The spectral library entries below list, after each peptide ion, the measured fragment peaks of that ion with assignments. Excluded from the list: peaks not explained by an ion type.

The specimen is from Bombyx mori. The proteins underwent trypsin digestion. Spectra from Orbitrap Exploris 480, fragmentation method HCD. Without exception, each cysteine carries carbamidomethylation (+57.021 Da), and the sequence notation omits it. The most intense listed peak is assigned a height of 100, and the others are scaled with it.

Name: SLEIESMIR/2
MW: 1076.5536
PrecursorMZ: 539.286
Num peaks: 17
158.093 2 y1-NH3
173.129 100 a2
175.120 15 y1
201.124 35 b2
215.140 7 int LE-CO
225.123 3 int LE-H2O
243.135 6 int LE
271.178 4 y2-NH3
288.205 4 y2
330.167 12 b3
419.242 3 y3
506.277 21 y4
617.307 4 y5-H2O
635.319 32 y5
748.404 38 y6
859.441 9 y7-H2O
877.447 52 y7
How sure: confident, 99%

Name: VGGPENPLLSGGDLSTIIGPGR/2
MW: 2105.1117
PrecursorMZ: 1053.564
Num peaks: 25
175.120 21 y1
183.150 8 int PL-CO
211.145 9 int PL
227.104 11 int PE
284.125 9 int GPE
329.195 9 y3
341.147 29 int PEN
386.216 38 y4
398.168 10 int GPEN
440.217 10 b5
499.301 14 y5
537.232 33 b6-NH3
554.257 16 b6
747.376 8 b8-NH3
764.397 9 b8
800.471 9 y8
877.482 9 b9
913.550 21 y9
1085.607 12 y11
1142.623 44 y12
1229.654 100 y13
1342.738 44 y14
1455.819 13 y15
1552.875 83 y16
1666.924 11 y17
How sure: confident, 99%

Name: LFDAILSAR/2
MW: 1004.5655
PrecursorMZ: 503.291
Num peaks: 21
120.081 100 Imm-F
158.093 3 y1-NH3
173.129 4 int LS-CO
175.120 16 y1
201.124 5 int LS
229.129 4 y2-NH3
233.165 56 a2
235.110 3 int FD-CO
261.160 10 b2
263.102 6 int FD
300.155 8 int DAI
316.164 6 y3-NH3
333.189 11 y3
334.141 6 int FDA
376.187 15 b3
429.248 3 y4-NH3
446.272 27 y4
559.357 21 y5
630.394 35 y6
745.423 93 y7
892.492 26 y8
How sure: confident, 99%

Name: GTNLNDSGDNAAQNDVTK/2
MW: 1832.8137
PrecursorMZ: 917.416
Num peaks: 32
159.077 11 b2
200.140 35 int NL-CO
228.135 27 int NL
230.078 12 int ND
248.161 56 y2
255.109 66 b3-H2O
273.120 82 b3
347.229 21 y3
358.210 34 a4
386.205 25 b4
457.207 11 int NLND
462.257 27 y4
483.223 15 b5-NH3
576.301 60 y5
598.248 13 b6-NH3
615.276 10 b6
687.331 20 y6-NH3
704.359 55 y6
775.396 80 y7
846.436 39 y8
960.477 47 y9
1075.506 24 y10
1115.509 10 y11-NH3
1132.525 86 y11
1202.529 12 y12-NH3
1219.557 93 y12
1316.567 11 y13-H2O
1317.560 12 y13-NH3
1334.587 76 y13
1431.609 26 y14-NH3
1448.628 100 y14
1561.714 13 y15
How sure: confident, 99%

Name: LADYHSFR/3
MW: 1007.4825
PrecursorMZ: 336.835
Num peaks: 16
110.072 75 Imm-H
120.081 30 Imm-F
136.076 100 Imm-Y
157.134 30 a2
175.119 64 y1
185.129 14 b2
264.638 15 y4-H2O++
273.644 70 y4++
301.129 13 int YH
322.189 12 y2
355.175 28 y5++
409.220 81 y3
412.689 17 y6++
448.207 16 y7++
546.280 57 y4
709.343 19 y5
How sure: confident, 99%